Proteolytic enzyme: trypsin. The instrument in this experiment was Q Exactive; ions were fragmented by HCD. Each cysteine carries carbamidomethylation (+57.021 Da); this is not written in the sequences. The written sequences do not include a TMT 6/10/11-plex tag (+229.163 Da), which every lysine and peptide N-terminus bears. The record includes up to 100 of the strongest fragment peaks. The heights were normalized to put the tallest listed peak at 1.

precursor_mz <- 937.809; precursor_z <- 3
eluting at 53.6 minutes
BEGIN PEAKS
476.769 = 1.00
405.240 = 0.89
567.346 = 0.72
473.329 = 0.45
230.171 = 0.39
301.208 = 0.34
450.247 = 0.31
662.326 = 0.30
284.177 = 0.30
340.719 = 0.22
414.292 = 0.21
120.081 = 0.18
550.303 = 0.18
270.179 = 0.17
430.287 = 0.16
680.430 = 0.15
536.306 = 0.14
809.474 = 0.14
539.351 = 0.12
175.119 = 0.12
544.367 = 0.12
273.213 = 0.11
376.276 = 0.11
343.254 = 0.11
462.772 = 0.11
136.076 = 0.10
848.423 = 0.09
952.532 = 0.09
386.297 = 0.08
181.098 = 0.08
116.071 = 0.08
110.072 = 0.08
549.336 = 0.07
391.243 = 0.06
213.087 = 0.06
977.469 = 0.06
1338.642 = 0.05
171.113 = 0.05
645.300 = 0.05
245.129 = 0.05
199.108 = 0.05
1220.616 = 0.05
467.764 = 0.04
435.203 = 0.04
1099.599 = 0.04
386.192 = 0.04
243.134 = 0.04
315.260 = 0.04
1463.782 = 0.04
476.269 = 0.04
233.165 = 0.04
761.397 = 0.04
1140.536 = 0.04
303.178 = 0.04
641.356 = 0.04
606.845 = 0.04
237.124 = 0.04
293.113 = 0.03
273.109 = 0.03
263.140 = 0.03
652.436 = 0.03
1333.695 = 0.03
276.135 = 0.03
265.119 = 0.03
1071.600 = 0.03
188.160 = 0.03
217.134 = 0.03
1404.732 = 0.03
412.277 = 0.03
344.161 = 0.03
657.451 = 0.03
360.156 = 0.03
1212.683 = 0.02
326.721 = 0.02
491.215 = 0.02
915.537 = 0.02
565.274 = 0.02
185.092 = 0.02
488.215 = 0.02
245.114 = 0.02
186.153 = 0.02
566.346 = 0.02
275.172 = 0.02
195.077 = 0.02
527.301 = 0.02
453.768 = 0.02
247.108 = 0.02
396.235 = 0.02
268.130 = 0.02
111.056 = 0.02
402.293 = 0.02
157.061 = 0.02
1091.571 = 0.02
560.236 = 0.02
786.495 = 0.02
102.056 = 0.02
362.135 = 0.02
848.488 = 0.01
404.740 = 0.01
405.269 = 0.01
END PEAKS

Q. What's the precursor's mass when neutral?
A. Evaluating 3 × (m/z − 1.00728) gives 2810.405 Da.

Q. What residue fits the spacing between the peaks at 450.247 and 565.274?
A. Here the gap is 115.027, a match for aspartate (D) with its residue mass of 115.027.

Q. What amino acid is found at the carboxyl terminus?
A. Arginine (R)

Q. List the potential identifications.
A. LSHIEE(me)FISSSPTYESVPDFQR (prob. 0.90)

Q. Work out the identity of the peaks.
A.
175.119  y1+
303.178  y2+
450.247  y3+
565.274  y4+
662.326  y5+
761.397  y6+
848.423  y7+
977.469  y8+
1140.536  y9+
1338.642  y11+
343.254  b1+
430.287  b2+
567.346  b3+
284.177  b3++
680.430  b4+
340.719  b4++
809.474  b5+
405.240  b5++
952.532  b6+
476.769  b6++
1099.599  b7+
550.303  b7++
1212.683  b8+
606.845  b8++
645.300  y5-NH3+
412.277  b2-H2O+
549.336  b3-H2O+
275.172  b3-H2O++
396.235  b5-H2O++
467.764  b6-H2O++
641.356  b9-H2O++
315.260  a1+
402.293  a2+
539.351  a3+
652.436  a4+
1071.600  a7+
171.113  internal PT-CO
181.098  internal PT-H2O
185.092  internal SP
199.108  internal PT
213.087  internal PD
237.124  internal TY-CO
243.134  internal IE
245.114  internal EE(me)-CO
247.108  internal TY-H2O
265.119  internal TY
273.109  internal EE(me)
276.135  internal FQ
293.113  internal YE
360.156  internal PDF
386.192  internal IEE(me)
488.215  internal PDFQ
491.215  internal PTYE
102.056  immonium E
110.072  immonium H
120.081  immonium F
136.076  immonium Y
230.171  intact tag

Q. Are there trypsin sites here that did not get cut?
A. Count: 0.

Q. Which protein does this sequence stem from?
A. AMP deaminase 1 (Ampd1, Q3V1D3), residues 94 to 115.

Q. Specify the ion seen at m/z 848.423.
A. Ion y7+ is the peak at m/z 848.423: the last 7 residues (SVPDFQR), charge 1+.

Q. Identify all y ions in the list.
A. y1, y2, y3, y4, y5, y6, y7, y8, y9 and y11.